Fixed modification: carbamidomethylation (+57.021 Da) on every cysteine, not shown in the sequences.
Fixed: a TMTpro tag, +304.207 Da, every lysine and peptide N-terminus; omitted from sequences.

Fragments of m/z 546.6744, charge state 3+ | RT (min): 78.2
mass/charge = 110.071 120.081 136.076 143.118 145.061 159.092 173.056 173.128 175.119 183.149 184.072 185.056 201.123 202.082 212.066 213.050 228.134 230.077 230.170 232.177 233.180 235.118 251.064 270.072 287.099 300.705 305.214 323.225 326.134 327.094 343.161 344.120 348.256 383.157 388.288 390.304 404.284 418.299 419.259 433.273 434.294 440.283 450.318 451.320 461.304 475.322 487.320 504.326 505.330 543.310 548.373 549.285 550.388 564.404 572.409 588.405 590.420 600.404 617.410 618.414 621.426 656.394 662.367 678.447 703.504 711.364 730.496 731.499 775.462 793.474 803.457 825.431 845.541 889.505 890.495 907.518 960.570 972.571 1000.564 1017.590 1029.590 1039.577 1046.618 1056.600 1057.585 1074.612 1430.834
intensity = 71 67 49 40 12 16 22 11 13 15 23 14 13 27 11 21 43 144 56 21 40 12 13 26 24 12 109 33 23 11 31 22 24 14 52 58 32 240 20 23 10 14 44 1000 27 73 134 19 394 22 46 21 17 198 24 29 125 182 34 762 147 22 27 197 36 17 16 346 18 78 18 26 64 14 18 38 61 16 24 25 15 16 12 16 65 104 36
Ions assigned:
- 451.32: y1 +K
- 564.40: y2 +L
- 621.43: y3 +G
- 678.45: y4 +G
- 793.47: y5 +D
- 907.52: y6 +N
- 418.30: b1 +I
- 505.33: b2 +S
- 618.41: b3 +L
- 731.50: b4 +L
- 845.54: b5 +N
- 960.57: b6 +D
- 1017.59: b7 +G
- 1074.61: b8 +G
- 434.29: y1-NH3
- 775.46: y5-H2O
- 889.51: y6-H2O
- 890.50: y6-NH3
- 487.32: b2-H2O
- 600.40: b3-H2O
- 1000.56: b7-NH3
- 1056.60: b8-H2O
- 1057.59: b8-NH3
- 390.30: a1
- 590.42: a3
- 703.50: a4
- 1046.62: a8
- 145.06: int. DG-CO
- 173.06: int. DG
- 173.13: int. SL-CO
- 201.12: int. SL
- 202.08: int. ND-CO
- 228.13: int. LN
- 230.08: int. ND
- 287.10: int. NDG
- 343.16: int. LND
- 344.12: int. NDGG
- 305.21: tag ion
Rank 1: ISLLNDGGLK - 0.99
Mods: only the fixed ones
Calculated mass: 1637.0009 Da
Explained intensity: 78%
Bond coverage: 9 of 9
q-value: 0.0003

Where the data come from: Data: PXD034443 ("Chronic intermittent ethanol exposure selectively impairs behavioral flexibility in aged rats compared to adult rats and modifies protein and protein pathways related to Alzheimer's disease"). The sample was taken from Rattus norvegicus. Experimental condition: material: hippocampus; time: aged (70 weeks old at start); tmt mix: ethanol gavage and water gavage rats; fraction: 15. Cleaved with trypsin. Instrument of acquisition: Q Exactive HF.